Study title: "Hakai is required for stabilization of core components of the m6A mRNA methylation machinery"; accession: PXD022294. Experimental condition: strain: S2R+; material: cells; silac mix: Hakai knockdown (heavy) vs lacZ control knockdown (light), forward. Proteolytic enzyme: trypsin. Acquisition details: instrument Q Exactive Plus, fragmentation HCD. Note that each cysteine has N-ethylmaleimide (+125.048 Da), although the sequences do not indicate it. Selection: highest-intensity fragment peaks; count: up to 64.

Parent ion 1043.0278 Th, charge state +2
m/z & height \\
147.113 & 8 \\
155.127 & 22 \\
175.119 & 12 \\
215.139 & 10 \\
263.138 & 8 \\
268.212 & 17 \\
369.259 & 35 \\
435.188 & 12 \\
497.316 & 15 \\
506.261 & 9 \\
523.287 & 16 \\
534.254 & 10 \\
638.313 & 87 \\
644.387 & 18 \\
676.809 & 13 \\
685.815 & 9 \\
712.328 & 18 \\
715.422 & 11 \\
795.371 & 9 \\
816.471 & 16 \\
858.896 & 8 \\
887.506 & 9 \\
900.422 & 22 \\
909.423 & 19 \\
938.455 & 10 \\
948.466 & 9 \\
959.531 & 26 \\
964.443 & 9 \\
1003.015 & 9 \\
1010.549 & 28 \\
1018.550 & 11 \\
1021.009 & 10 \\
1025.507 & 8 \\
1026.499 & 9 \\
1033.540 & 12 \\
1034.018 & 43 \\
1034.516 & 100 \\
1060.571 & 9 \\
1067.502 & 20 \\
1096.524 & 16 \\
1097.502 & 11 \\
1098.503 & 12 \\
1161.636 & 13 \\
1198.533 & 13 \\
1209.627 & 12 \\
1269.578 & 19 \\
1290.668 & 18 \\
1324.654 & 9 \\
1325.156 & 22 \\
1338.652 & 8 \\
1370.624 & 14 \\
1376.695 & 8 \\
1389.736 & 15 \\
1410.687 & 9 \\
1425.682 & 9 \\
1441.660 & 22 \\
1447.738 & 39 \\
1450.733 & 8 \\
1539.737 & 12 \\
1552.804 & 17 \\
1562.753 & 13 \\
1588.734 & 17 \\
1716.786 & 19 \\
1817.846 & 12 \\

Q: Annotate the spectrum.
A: y1 155.127, y2 268.212, y3 369.259, y4 497.316, y5 644.387, y6 715.422, y7 816.471, y8 887.506, y9 1018.550, y13 1376.695, y14 1447.738, y15 1562.753, b4 523.287, b5 638.313, b9 938.455, b10 1067.502, b10++ 534.254, b11 1198.533, b12 1269.578, b13 1370.624, b13++ 685.815, b14 1441.660, b15 1588.734, b16 1716.786, b16++ 858.896, b17 1817.846, b17++ 909.423, b4-NH3 506.261, b13-H2O++ 676.809, b14-H2O++ 712.328, b17-H2O++ 900.422, prec-H2O++ 1034.018, prec-NH3++ 1034.516, internal TL 215.139

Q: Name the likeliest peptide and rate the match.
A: NR(+10)LEDAGATEMATAFQTLK(+8)
Match confidence: confident
Competing matches: none

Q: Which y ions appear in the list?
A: y1, y2, y3, y4, y5, y6, y7, y8, y9, y13, y14 and y15.

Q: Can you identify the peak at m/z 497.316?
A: mz=497.316; ion=y4; description=the last 4 residues (QTLK), charge 1+

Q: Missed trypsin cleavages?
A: The peptide contains none.